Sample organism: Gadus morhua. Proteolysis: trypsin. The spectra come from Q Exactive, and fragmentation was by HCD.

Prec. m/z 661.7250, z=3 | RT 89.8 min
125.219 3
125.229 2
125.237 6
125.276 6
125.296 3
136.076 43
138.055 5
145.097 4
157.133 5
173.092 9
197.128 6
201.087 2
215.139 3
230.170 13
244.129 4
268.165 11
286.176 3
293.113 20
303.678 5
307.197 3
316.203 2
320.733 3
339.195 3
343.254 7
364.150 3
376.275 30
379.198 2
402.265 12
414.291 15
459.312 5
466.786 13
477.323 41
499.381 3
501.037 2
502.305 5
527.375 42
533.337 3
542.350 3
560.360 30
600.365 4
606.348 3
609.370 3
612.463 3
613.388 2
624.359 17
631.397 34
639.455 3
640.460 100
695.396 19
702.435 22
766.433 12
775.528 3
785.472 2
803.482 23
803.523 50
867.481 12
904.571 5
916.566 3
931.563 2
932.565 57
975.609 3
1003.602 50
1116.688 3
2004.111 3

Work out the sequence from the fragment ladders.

At charge 3+, a precursor m/z of 661.7250 gives a neutral mass of 1982.153 Da.

Beginning at water plus a proton (19.018), read the y ions from the C-terminus:
y1 376.275: +357.257 = K(+229.16)
y2 477.323: +101.048 = T
y3 624.359: +147.036 = M(+15.99)
y4 695.396: +71.037 = A
y5 766.433: +71.037 = A
y6 867.481: +101.048 = T
The last y ion falls 1115.68 short of MH+, which corresponds to an unassigned stretch

Here is the b series, read from the N-terminus and starting from a proton (1.007):
b1 343.254: +342.247 = L/I with the terminal +229.16
b2 414.291: +71.037 = A
b3 527.375: +113.084 = L/I
b4 640.460: +113.085 = L/I
b5 803.523: +163.063 = Y
b6 932.565: +129.042 = E
b7 1003.602: +71.037 = A
b8 1116.688: +113.086 = L/I

(tmt)-LALLYEAITAAM(ox)TK(tmt), calculated mass 1982.153 Da, is the peptide that was matched. Telling L from I takes more than these masses.

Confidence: near certain, 99%
Ions assigned: 376.275 y1; 477.323 y2; 624.359 y3; 695.396 y4; 766.433 y5; 867.481 y6; 343.254 b1; 414.291 b2; 527.375 b3; 640.460 b4; 803.523 b5; 932.565 b6; 1003.602 b7; 1116.688 b8; 459.312 y2-H2O; 560.360 y3-CH4SO; 606.348 y3-H2O; 303.678 y3-H2O++; 631.397 y4-CH4SO; 339.195 y4-H2O++; 702.435 y5-CH4SO; 803.482 y6-CH4SO; 916.566 y7-CH4SO; 499.381 a3; 612.463 a4; 775.528 a5; 904.571 a6; 975.609 a7; 145.097 int TA-CO; 173.092 int TA; 197.128 int IT-H2O; 201.087 int EA; 215.139 int IT; 244.129 int TAA; 268.165 int AIT-H2O; 286.176 int AIT; 293.113 int YE; 364.150 int YEA; 136.076 Imm-Y; 230.170 tag ion